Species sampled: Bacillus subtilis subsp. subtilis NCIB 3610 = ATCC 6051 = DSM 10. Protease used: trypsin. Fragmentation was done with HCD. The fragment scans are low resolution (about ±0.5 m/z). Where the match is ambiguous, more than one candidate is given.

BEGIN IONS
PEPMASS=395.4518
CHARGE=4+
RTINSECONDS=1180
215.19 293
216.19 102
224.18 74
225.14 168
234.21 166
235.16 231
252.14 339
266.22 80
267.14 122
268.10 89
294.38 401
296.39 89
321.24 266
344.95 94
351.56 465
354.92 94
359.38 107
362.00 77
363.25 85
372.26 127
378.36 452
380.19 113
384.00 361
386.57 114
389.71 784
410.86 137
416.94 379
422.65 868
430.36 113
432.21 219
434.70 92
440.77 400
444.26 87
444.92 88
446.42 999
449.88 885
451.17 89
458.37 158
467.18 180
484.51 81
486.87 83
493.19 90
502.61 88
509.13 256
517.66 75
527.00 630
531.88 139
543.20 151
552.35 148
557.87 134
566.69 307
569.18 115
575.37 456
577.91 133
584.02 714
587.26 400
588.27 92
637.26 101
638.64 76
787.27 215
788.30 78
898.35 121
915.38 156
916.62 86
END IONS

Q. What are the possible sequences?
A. ELAVNHQSLHESSK [high]

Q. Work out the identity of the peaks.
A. 446.42 y12³⁺, 422.65 y11³⁺, 389.71 y10³⁺, 584.02 y10²⁺, 527.00 y9²⁺, 351.56 y9³⁺, 294.38 y5²⁺, 587.26 y5, 321.24 y3, 509.13 b5-H2O, 787.27 y7, 225.14 b2-H2O, 234.21 y2, 458.37 y8²⁺, 915.38 y8, 569.18 y5-H2O, 588.27 y5 isotope, 788.30 y7 isotope, 517.66 y9-H2O²⁺

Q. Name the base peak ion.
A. m/z 446.42 is labelled y12³⁺, which refers to the last 12 residues (AVNHQSLHESSK), charge 3+.

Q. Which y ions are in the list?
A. y2, y3, y5, y7, y8, y9, y10, y11 and y12.

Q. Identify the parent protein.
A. Uncharacterized protein YxbC (yxbC, P46327), residues 264 to 277.